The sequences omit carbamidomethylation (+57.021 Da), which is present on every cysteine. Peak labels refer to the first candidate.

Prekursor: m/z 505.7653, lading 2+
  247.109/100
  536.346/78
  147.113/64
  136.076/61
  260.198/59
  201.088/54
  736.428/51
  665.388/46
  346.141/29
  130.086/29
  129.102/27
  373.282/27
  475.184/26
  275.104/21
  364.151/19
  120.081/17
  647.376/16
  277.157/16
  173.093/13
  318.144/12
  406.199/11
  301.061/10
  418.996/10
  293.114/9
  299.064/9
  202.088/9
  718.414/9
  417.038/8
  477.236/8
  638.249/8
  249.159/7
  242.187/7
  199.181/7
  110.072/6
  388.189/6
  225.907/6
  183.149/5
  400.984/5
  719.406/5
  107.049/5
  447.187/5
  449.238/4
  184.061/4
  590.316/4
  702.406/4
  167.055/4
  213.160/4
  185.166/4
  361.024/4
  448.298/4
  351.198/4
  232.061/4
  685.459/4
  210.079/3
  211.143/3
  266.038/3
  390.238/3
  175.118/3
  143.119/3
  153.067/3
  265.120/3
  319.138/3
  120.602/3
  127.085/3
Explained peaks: 129.102 is y1-H2O; 130.086 is y1-NH3; 136.076 is immonium Y; 147.113 is y1; 173.093 is int. AE-CO; 201.088 is int. AE; 242.187 is y2-H2O; 247.109 is a2; 249.159 is int. YL-CO; 260.198 is y2; 265.120 is int. EY-CO; 275.104 is b2; 277.157 is int. YL; 293.114 is int. EY; 318.144 is a3; 346.141 is b3; 364.151 is int. YAE; 373.282 is y3; 388.189 is int. EYL-H2O; 390.238 is int. YLL; 406.199 is int. EYL; 447.187 is a4; 475.184 is b4; 477.236 is int. AEYL; 536.346 is y4; 638.249 is b5; 647.376 is y5-H2O; 665.388 is y5; 718.414 is y6-H2O; 719.406 is y6-NH3; 736.428 is y6
Leading candidate: (-17.03)-QYAEYLLK - secure
Molecular formula: C49H71N9O14 | Calculated mass: 1009.5120 Da | Mass error: +4.0 ppm | Intensity explained: 83% | Backbone bonds with an ion: 6 of 7 | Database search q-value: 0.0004 | Order not shown by the fragments: Q1-Y2

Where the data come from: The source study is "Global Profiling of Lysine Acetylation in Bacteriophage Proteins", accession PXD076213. The sample was digested using trypsin. Run on Q Exactive HF, fragmented with HCD.